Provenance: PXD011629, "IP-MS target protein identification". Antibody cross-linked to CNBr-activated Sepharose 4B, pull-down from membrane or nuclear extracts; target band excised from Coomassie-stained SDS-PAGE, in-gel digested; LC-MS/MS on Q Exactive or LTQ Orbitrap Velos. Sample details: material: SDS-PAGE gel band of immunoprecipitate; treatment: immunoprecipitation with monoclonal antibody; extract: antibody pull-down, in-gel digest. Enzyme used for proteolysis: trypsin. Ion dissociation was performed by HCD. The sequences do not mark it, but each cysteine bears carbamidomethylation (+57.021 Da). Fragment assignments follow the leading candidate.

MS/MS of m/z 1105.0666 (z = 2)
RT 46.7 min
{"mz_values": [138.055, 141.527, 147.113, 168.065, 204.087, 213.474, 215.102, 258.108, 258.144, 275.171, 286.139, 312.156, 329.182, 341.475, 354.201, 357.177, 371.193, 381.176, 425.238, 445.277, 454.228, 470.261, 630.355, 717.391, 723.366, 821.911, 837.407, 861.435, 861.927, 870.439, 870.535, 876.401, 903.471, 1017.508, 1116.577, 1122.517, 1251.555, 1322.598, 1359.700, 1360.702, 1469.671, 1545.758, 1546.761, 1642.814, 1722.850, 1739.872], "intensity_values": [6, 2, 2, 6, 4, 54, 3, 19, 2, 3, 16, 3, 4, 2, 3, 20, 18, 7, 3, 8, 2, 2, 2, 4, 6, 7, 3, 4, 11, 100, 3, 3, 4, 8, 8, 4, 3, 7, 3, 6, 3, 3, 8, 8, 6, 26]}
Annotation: 147.113 is y1, 275.171 is y2, 445.277 is y4, 630.355 is y6, 717.391 is y7, 903.471 is y8, 1017.508 is y9, 1116.577 is y10, 1359.700 is y13, 1545.758 is y15, 1642.814 is y16, 821.911 is y16 2+, 1739.872 is y17, 870.439 is y17 2+, 215.102 is b2, 286.139 is b3, 357.177 is b4, 470.261 is b5, 1722.850 is y17-NH3, 861.435 is y17-H2O 2+, 861.927 is y17-NH3 2+, 258.144 is a3, 329.182 is a4, 258.108 is int(DAA), 371.193 is int(DAAL), 381.176 is int(PPGE)
Rank 1: VDAALPPGEGSVVNWSGQGLQK
Assignment confidence: high
Elemental formula: C97H153N27O32; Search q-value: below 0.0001; From protein: Centrosomal protein of 97 kDa (CEP97, Q8IW35); Position in protein: 6-27; Protein's organism: Homo sapiens
Likely also present: AMLSGPGQFAENETNEVNFR, charge 2, m/z 1106.01; its peaks: 1122.517 is y9, 1251.555 is y10, 1322.598 is y11, 1469.671 is y12